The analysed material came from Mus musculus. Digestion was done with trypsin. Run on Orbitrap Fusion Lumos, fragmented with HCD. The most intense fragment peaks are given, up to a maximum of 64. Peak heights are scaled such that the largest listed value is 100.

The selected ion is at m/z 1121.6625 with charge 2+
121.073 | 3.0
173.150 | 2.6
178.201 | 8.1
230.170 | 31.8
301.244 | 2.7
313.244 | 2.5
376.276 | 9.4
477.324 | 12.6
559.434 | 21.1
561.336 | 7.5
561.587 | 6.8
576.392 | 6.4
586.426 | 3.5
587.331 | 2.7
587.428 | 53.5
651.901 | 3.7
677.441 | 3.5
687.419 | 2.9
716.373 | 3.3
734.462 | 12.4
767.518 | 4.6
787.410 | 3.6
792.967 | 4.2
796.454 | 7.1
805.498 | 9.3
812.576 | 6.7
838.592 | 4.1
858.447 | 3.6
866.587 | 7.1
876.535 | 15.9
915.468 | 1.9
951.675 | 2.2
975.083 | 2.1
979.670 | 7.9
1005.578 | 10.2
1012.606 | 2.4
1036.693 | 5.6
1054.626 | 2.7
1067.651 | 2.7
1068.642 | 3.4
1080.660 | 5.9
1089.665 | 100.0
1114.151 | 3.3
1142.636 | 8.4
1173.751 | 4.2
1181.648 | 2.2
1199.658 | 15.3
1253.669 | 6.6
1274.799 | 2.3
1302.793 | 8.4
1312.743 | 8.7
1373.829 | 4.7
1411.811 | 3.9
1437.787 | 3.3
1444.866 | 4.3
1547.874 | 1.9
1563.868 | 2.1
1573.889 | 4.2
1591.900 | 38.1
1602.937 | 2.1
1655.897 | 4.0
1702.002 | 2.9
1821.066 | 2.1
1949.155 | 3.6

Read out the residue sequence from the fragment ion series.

The precursor m/z of 1121.6625 at charge 2+ translates to a neutral mass of 2241.310 Da.

The y series is read from the C-terminus and starts from water plus a proton (19.018):
y1 376.276: +357.258 = K(+229.16)
y2 477.324: +101.048 = T
y3 576.392: +99.068 = V
y4 677.441: +101.049 = T
y5 734.462: +57.021 = G
y6 805.498: +71.036 = A
y7 876.535: +71.037 = A
y8 1005.578: +129.043 = E
y9 1142.636: +137.058 = H
y10 1199.658: +57.022 = G
y11 1312.743: +113.085 = L/I
y12 1411.811: +99.068 = V
y14 1655.897: +244.086 = perhaps D + E, or M(+15.99) + P (order unknown)
Intact peptide (MH+) less the final y ion: 586.42 = K(+229.16) with the terminal +229.16

So far the sequence reads [TMT6plex]-K[TMT6plex]{244.086}VLGHEAAGTVTK[TMT6plex], with masses in place of the unread parts. Read L as L or I.

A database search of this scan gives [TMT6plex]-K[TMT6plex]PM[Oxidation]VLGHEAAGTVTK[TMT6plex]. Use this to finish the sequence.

PM[Oxidation] accounts for the 244.086 gap (calc. 244.088).
Total: 2241.312 Da calculated, 2241.310 Da from the precursor.

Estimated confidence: very high, 99%
Ion assignments: y_1 (376.28); y_2 (477.32); y_3 (576.39); y_4 (677.44); y_5 (734.46); y_6 (805.50); y_7 (876.54); y_8 (1005.58); y_9 (1142.64); y_10 (1199.66); y_11 (1312.74); y_12 (1411.81); y_14 (1655.90); b_1 (587.43); y_10-H2O (1181.65); y_14-CH4SO (1591.90); b_3-CH4SO (767.52); b_4-CH4SO (866.59); b_5-CH4SO (979.67); b_6-CH4SO (1036.69); b_7-CH4SO (1173.75); b_8-CH4SO (1302.79); b_9-CH4SO (1373.83); b_10-CH4SO (1444.87); b_11-H2O (1547.87); b_12-CH4SO (1602.94); b_13-CH4SO (1702.00); a_1 (559.43); precursor-CH4SO²⁺ (1089.67); whole tag (230.17)